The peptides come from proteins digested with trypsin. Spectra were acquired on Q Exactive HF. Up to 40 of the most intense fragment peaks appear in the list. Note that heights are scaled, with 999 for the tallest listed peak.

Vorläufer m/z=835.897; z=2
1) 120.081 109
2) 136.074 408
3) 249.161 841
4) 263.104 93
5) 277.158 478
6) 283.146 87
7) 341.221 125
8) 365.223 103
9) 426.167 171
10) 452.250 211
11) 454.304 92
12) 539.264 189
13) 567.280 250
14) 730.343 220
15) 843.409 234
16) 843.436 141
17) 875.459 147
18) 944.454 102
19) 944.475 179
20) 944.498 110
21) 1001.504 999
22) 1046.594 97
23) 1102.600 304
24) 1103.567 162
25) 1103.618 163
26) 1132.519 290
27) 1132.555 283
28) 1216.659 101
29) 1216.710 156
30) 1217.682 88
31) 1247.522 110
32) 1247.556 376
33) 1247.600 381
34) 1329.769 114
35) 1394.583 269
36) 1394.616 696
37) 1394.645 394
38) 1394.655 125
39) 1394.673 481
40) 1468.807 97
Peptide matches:
#1 LYFDMGTLYDSFAK, high
Theoretical neutral mass: 1669.7698 Da | Intensity explained: 56% | Protein match: Glutathione S-transferase D5 (GstD5, Q9VG95) | Measured neutral mass: 1669.779 Da | Residues the ladder does not order: L1-Y2, F12-K14
Ion assignments: y9 (1001.504); a2 (249.161); y12 (1394.616); b2 (277.158); immonium Y (136.074); y11 (1247.556); y10 (1132.519); y5 (567.280); y6 (730.343); y4 (452.250); y8 (944.475); internal-YFD (426.167); y7 (843.436); immonium F (120.081); y3 (365.223); internal-FD (263.104)